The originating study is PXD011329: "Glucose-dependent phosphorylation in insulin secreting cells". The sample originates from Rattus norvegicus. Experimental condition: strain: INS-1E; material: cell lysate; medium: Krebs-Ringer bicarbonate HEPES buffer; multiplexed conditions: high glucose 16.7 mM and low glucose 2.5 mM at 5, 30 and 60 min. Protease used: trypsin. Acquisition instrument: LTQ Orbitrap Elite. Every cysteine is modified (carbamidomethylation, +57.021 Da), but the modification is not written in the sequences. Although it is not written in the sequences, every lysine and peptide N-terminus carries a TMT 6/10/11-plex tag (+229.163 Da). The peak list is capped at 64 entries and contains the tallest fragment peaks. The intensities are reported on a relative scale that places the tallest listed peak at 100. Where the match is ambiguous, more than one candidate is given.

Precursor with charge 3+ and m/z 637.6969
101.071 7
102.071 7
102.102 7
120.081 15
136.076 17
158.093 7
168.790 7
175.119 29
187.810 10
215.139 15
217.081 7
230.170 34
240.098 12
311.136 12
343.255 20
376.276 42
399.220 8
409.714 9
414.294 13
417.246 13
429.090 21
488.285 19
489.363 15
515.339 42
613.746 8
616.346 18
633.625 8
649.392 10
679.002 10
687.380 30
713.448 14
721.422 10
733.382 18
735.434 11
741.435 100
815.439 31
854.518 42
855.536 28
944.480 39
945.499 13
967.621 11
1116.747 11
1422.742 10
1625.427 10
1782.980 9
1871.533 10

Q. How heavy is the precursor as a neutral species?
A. Using (m/z − 1.00728) × 3, the mass is 1910.069 Da.

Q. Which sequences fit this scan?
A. LATPELLEQAQALER
Match confidence: 99%

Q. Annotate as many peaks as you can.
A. 741.435 (b5) | 854.518 (b6) | 515.339 (b3) | 944.480 (y8) | 230.170 (intact tag) | 815.439 (y7) | 687.380 (y6) | 175.119 (y1) | 343.255 (b1) | 488.285 (y4) | 616.346 (y5) | 417.246 (y3) | 414.294 (b2) | 399.220 (y7-H2O^2+) | 101.071 (imm(Q)) | 158.093 (y1-NH3)

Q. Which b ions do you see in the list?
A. b1, b2, b3, b5 and b6.

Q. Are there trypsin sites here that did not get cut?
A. Count: 0.

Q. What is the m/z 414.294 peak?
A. At m/z 414.294 the ion is b2, which denotes the first 2 residues (LA), charge 1+.